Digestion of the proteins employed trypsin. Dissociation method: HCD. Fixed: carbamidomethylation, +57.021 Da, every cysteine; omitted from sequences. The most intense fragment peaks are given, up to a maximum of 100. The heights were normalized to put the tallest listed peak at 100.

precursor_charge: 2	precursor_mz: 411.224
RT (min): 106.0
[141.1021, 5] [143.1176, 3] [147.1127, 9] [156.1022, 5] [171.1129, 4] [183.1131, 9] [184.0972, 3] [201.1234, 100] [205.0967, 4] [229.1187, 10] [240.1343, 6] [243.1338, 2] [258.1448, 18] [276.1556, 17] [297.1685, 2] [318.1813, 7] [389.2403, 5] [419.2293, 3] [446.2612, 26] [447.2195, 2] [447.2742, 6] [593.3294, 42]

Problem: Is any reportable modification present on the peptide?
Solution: No reportable modification.

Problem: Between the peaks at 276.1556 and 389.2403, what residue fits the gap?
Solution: Gap of 113.0847 observed, consistent with residue mass 113.0841 for leucine or isoleucine (L/I).

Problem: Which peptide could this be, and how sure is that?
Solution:
  DLFGIEK, very strong, 99%

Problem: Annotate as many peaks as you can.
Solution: 147.1127 is y1, 276.1556 is y2, 389.2403 is y3, 446.2612 is y4, 593.3294 is y5, 297.1685 is y5++, 229.1187 is b2, 258.1448 is y2-H2O, 201.1234 is a2, 143.1176 is GI-CO internal, 171.1129 is GI internal, 205.0967 is FG internal, 243.1338 is IE internal, 318.1813 is LFG internal

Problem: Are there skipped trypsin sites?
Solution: Zero missed sites.

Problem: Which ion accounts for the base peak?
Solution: m/z 201.1234 = a2; the first 2 residues (DL), charge 1+, minus CO.

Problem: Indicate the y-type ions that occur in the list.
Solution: y1, y2, y3, y4 and y5.